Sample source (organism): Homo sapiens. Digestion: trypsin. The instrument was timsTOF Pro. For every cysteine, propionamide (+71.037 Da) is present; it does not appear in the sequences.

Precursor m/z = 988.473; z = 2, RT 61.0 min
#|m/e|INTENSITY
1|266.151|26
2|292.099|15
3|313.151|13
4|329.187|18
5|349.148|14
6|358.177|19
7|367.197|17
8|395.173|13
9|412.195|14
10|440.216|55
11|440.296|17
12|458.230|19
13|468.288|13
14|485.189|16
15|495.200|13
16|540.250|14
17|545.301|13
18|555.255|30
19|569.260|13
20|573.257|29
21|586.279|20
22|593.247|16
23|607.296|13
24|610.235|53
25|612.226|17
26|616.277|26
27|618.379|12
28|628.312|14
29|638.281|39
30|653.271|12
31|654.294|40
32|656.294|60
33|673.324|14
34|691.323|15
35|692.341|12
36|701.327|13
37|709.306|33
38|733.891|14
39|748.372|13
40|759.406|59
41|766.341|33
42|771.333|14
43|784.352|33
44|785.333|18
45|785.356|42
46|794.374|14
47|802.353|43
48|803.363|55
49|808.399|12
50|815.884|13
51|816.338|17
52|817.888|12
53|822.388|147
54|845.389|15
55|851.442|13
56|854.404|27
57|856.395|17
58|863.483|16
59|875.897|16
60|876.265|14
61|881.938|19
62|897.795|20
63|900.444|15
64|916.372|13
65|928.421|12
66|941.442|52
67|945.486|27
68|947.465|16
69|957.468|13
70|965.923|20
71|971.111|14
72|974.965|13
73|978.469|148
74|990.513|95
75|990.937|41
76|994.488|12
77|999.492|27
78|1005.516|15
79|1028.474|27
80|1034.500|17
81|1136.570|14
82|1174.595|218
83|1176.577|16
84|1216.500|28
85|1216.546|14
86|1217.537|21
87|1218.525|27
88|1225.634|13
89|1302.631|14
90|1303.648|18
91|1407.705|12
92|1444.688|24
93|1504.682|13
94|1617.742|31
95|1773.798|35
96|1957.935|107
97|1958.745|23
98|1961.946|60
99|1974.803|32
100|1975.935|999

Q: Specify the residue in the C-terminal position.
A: K = lysine.

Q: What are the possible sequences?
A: ESLQDTQPVGVLVDCCK - secure, 99%

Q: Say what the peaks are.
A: b4-H2O (440.216) | b4 (458.230) | y3 (495.200) | b5 (573.257) | y4 (610.235) | b6-H2O (656.294) | y5 (709.306) | b7-H2O (784.352) | b7-NH3 (785.333) | b7 (802.353) | y6 (822.388) | y8 (978.469) | b11-H2O (1136.570) | y10 (1174.595) | y11 (1302.631)

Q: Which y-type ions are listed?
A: y3, y4, y5, y6, y8, y10 and y11.